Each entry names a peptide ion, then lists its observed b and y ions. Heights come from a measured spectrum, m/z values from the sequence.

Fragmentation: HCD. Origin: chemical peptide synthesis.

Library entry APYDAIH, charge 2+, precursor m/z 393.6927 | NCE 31
- 156.077;1.000 (y1)
- 169.097;0.100 (b2)
- 269.161;0.150 (y2)
- 340.198;0.090 (y3)
- 358.174;0.390 (y6^2+)
- 447.187;0.190 (b4)
- 455.225;0.230 (y4)
- 618.288;0.380 (y5)
- 715.341;0.050 (y6)

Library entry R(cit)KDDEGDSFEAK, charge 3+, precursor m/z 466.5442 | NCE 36
- 147.113;0.420 (y1)
- 218.150;1.000 (y2)
- 247.634;0.050 (y4^2+)
- 291.150;0.030 (y5^2+)
- 347.193;0.410 (y3)
- 401.214;0.010 (b3)
- 494.261;0.530 (y4)
- 499.209;0.500 (y9^2+)
- 516.241;0.010 (b4)
- 581.293;0.670 (y5)
- 620.770;0.030 (y11^2+)
- 696.320;0.210 (y6)
- 753.341;0.280 (y7)
- 882.384;0.030 (y8)
- 997.411;0.030 (y9)
- 1112.438;0.050 (y10)

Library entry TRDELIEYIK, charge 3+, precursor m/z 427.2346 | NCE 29
- 147.113;0.200 (y1)
- 251.616;0.040 (b4^2+)
- 258.156;0.030 (b2)
- 260.197;0.190 (y2)
- 308.158;0.010 (b5^2+)
- 333.197;0.040 (y5^2+)
- 373.183;0.090 (b3)
- 423.260;0.200 (y3)
- 502.226;0.910 (b4)
- 552.303;0.590 (y4)
- 615.310;1.000 (b5)
- 665.387;0.290 (y5)
- 728.394;0.080 (b6)
- 857.436;0.020 (b7)

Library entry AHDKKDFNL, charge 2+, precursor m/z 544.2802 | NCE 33
- 132.102;0.120 (y1)
- 209.103;1.000 (b2)
- 246.145;0.130 (y2)
- 324.130;0.210 (b3)
- 393.213;0.040 (y3)
- 421.711;0.160 (b7^2+)
- 452.225;0.190 (b4)
- 478.733;0.220 (b8^2+)
- 508.762;0.460 (y8^2+)
- 580.320;0.060 (b5)
- 636.335;0.110 (y5)
- 764.430;0.180 (y6)
- 842.416;0.190 (b7)
- 879.457;0.640 (y7)

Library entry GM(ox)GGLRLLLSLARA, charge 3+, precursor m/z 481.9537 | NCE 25
- 205.064;0.080 (b2)
- 259.158;0.030 (y5^2+)
- 262.086;0.010 (b3)
- 315.700;0.030 (y6^2+)
- 317.193;0.070 (y3)
- 351.192;0.020 (b7^2+)
- 407.734;0.070 (b8^2+)
- 430.277;0.060 (y4)
- 464.276;0.030 (b9^2+)
- 506.835;0.020 (y9^2+)
- 507.792;0.010 (b10^2+)
- 517.309;0.230 (y5)
- 563.377;0.020 (y10^2+)
- 588.292;0.010 (b6)
- 591.888;0.050 (y11^2+)
- 620.398;1.000 (y12^2+)
- 630.393;0.170 (y6)
- 701.376;0.020 (b7)
- 814.460;0.050 (b8)
- 927.544;0.020 (b9)

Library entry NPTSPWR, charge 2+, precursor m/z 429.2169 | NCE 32
- 175.119;0.650 (y1)
- 212.103;0.140 (b2)
- 273.145;0.050 (y4^2+)
- 313.151;0.030 (b3)
- 361.198;0.280 (y2)
- 372.195;0.250 (y6^2+)
- 458.251;1.000 (y3)
- 545.283;0.750 (y4)
- 646.331;0.720 (y5)
- 743.383;0.120 (y6)

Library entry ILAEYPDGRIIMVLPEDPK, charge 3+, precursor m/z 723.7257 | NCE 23
- 147.113;0.013 (y1)
- 227.175;0.364 (b2)
- 244.166;0.234 (y2)
- 298.213;0.104 (b3)
- 427.255;0.104 (b4)
- 508.264;0.013 (b9^2+)
- 564.806;0.039 (b10^2+)
- 585.288;0.130 (y5)
- 590.318;0.091 (b5)
- 621.348;0.052 (b11^2+)
- 684.389;0.065 (y12^2+)
- 686.868;0.052 (b12^2+)
- 687.371;0.039 (b6)
- 698.372;0.039 (y6)
- 736.403;0.078 (b13^2+)
- 790.429;0.584 (y14^2+)
- 792.945;0.039 (b14^2+)
- 797.440;0.039 (y7)
- 871.961;0.273 (y15^2+)
- 928.481;0.065 (y8)
- 936.482;0.234 (y16^2+)
- 972.001;1.000 (y17^2+)
- 1015.521;0.026 (b9)
- 1028.543;0.104 (y18^2+)
- 1041.565;0.013 (y9)

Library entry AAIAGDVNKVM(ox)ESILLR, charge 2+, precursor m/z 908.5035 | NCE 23
- 175.119;0.375 (y1)
- 256.166;0.125 (b3)
- 401.287;0.250 (y3)
- 499.251;0.375 (b6)
- 598.320;0.250 (b7)
- 601.403;0.375 (y5)
- 745.406;0.625 (y13^2+)
- 780.924;1.000 (y14^2+)
- 837.466;0.625 (y15^2+)
- 877.481;0.625 (y7)
- 939.526;0.375 (b10)
- 976.550;0.625 (y8)
- 1215.604;0.125 (b12)
- 1218.688;0.500 (y10)
- 1489.804;0.125 (y13)